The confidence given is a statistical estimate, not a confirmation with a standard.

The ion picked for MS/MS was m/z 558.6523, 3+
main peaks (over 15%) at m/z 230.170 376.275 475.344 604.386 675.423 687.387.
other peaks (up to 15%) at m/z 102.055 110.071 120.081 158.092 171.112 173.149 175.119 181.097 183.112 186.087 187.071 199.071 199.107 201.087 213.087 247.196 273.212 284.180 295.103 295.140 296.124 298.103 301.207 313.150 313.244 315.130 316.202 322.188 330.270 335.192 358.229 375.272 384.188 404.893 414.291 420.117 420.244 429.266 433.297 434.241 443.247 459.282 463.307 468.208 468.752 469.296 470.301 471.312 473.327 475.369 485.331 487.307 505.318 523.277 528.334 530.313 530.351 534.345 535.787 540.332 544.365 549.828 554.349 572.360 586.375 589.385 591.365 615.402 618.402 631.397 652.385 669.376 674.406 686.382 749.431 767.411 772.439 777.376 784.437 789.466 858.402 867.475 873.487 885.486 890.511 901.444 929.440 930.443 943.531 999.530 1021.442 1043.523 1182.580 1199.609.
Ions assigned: 102.06 -> imm E; 158.09 -> int(NA-CO); 171.11 -> int(LG); 181.10 -> int(PT-H2O); 186.09 -> int(NA); 199.11 -> int(PT); 201.09 -> int(AE); 213.09 -> int(N(deam)P); 230.17 -> intact tag; 273.21 -> a1; 295.14 -> int(PTN-H2O); 301.21 -> b1; 313.15 -> int(PTN); 315.13 -> int(NAE); 376.28 -> y1; 384.19 -> int(PTNA); 414.29 -> b2; 471.31 -> b3; 475.34 -> y2; 544.37 -> a4; 554.35 -> b4-H2O; 572.36 -> b4; 586.38 -> y3-H2O; 604.39 -> y3; 669.38 -> b5-H2O; 675.42 -> y4; 687.39 -> b5; 767.41 -> b6-NH3; 772.44 -> y5-NH3; 784.44 -> b6; 789.47 -> y5; 867.48 -> b7-H2O; 873.49 -> y6-NH3; 885.49 -> b7; 890.51 -> y6; 999.53 -> b8; 1182.58 -> b10-NH3; 1199.61 -> b10
Match: (tmt)-ALGTN(deam)PTNAEVK(tmt)
Match probability: 0.99
Other candidates: none found
PTMs: a TMT 6/10/11-plex tag on the N-terminus, deamidation on N5 and a TMT 6/10/11-plex tag on K12
Chemical formula: C67[13C]8H126N16[15N]2O24
Precursor mass error: -3.0 ppm
Explained intensity: 67%
Cleavages seen: 11 of 11
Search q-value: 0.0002
Order not shown by the fragments: none

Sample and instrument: This sample is of Mus musculus origin. The sample: strain: C57BL/6J; material: quadriceps muscle; extract: TiO2 phosphopeptide enrichment (acetyl-lysine flow-through); sex: female; mixed groups: young, aged, aged + Corylin, pooled reference. Digested with trypsin. Spectrometer: Orbitrap Fusion Lumos.